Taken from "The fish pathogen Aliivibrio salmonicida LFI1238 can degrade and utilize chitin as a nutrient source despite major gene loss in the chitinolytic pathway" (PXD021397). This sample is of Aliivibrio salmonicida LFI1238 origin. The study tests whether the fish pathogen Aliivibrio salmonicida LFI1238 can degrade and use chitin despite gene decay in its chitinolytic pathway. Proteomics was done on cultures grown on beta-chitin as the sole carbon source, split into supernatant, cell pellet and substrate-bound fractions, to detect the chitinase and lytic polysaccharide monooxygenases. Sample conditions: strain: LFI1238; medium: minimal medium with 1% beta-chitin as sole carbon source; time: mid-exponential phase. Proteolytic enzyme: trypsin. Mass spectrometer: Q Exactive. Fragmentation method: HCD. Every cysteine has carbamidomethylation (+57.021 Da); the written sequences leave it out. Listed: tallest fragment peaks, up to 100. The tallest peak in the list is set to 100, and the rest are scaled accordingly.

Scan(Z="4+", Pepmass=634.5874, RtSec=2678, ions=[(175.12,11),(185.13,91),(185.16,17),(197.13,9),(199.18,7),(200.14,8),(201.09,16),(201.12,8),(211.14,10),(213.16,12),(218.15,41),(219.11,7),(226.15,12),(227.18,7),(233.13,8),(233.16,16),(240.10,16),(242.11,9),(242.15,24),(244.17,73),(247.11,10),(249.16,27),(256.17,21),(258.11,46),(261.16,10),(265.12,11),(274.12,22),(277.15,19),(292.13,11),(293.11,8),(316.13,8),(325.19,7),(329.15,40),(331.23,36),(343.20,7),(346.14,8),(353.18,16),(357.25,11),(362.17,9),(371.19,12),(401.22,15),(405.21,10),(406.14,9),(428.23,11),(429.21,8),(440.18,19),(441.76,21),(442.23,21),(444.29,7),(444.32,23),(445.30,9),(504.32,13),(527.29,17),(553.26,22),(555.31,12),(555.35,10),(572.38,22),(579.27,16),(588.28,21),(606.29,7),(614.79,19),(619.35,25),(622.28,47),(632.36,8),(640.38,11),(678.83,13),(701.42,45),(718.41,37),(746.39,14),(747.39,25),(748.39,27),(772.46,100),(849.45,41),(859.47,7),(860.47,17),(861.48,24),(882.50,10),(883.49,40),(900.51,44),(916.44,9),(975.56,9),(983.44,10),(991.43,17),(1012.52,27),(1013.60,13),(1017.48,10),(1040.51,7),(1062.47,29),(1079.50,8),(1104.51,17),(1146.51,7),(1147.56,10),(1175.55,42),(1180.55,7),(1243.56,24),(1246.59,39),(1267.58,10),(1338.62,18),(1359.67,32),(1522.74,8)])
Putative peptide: ALASTSEEERTAIYLQAEQLLAK - 0.99
Formula: C110H183N29O39; Theoretical neutral mass: 2534.3228 Da; Bond coverage: 14 of 22; Protein match: Oligopeptide transport system permease protein B (oppA, B6EH49); Residues: 490-512; Measured neutral mass: 2534.320 Da
Marked peaks: 185.13 b2; 200.14 y2-H2O; 201.12 y2-NH3; 218.15 y2; 256.17 b3; 325.19 b4-H2O; 329.15 internal QAE; 331.23 y3; 343.20 b4; 353.18 internal EQL-H2O; 371.19 internal EQL; 405.21 internal YLQ; 441.76 y8-H2O++; 442.23 internal LQAE; 444.32 y4; 555.35 y5-NH3; 572.38 y5; 579.27 b11-H2O++; 588.28 b11++; 614.79 b12-H2O++; 701.42 y6; 772.46 y7; 882.50 y8-H2O; 883.49 y8-NH3; 900.51 y8; 1013.60 y9; 1147.56 a11; 1175.55 b11; 1246.59 b12; 1359.67 b13; 1522.74 b14
Probably co-isolated: GAEYMVDFLPK, charge 2, m/z 635.31; its peaks: 244.17 y2; 258.11 b3; 357.25 y3; 504.32 y4; 619.35 y5; 718.41 y6; 849.45 y7; 1012.52 y8